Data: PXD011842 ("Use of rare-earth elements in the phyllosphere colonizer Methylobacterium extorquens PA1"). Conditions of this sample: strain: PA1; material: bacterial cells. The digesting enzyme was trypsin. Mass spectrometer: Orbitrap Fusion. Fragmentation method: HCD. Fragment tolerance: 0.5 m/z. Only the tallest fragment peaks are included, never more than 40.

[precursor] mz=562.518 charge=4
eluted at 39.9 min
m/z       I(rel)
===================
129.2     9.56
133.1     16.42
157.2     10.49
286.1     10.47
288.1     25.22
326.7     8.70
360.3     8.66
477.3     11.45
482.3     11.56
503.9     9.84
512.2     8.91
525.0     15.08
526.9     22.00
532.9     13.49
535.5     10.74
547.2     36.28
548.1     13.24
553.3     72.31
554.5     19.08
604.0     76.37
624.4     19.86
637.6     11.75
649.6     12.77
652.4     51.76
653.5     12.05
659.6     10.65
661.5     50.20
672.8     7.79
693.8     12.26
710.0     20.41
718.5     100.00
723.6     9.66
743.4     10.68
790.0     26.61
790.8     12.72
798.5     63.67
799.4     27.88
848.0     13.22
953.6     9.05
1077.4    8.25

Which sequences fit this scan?
ERPVAVC[Carbamidomethyl]NDISC[Carbamidomethyl]WSQNRR
Confidence: 99%

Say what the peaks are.
m/z 286.1: b2
m/z 326.7: b6++
m/z 482.3: b4
m/z 503.9: y7++
m/z 532.9: y12+++
m/z 547.2: y8++
m/z 553.3: b5
m/z 554.5: b5 M+1
m/z 604.0: y9++
m/z 624.4: a6
m/z 652.4: b6
m/z 653.5: b6 M+1
m/z 661.5: y10++
m/z 718.5: y11++
m/z 798.5: y12++
m/z 848.0: y13++

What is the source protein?
Peptidoglycan-associated lipoprotein (pal, A0AAX3WF52), residues 142 to 159.